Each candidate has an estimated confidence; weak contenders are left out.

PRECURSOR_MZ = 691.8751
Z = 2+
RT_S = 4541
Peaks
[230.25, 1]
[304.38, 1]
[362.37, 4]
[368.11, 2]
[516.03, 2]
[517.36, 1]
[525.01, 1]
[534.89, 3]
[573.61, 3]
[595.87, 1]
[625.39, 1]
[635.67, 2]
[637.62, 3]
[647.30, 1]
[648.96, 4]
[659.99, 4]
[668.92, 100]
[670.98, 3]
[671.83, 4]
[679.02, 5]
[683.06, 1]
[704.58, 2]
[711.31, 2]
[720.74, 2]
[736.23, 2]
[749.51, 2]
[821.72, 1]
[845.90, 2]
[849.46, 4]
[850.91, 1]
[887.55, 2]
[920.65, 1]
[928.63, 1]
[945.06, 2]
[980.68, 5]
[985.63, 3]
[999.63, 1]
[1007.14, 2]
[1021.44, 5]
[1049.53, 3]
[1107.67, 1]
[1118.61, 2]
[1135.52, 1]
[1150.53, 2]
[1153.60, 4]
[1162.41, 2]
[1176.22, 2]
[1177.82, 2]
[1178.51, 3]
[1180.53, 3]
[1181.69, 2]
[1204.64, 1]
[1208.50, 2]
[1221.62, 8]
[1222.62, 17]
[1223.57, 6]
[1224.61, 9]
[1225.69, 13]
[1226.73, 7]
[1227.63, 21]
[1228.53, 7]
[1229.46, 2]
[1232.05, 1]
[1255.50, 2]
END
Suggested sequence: [+304.2071]-GPGYGIMS[+27.9949]IR (0.30)
What each peak is: 1021.44 [y9] | 980.68 [b7] | 362.37 [b1] | 1180.53 [a9] | 736.23 [b5]

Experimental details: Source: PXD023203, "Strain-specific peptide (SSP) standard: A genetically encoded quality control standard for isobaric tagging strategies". The biological source of the sample is Mus musculus. Mouse liver proteins digested with trypsin, peptides labelled with TMTpro 16-plex, pooled 1:1 across channels, C18 SPE; Orbitrap Eclipse LC-MS with hrMS2, SPS-MS3 or RTS-MS3 acquisition, with or without FAIMS. The sample: material: liver; mixed channels: liver from 8 mouse strains (129S1/SvImJ, A/J, C57BL/6J, CAST/EiJ, NOD/ShiLtJ, NZO/HlLtJ, PWK/PhJ, WSB/EiJ). Proteins were digested with trypsin. Instrument and fragmentation method: Orbitrap Eclipse, CID. Fragment tolerance: 0.5 m/z.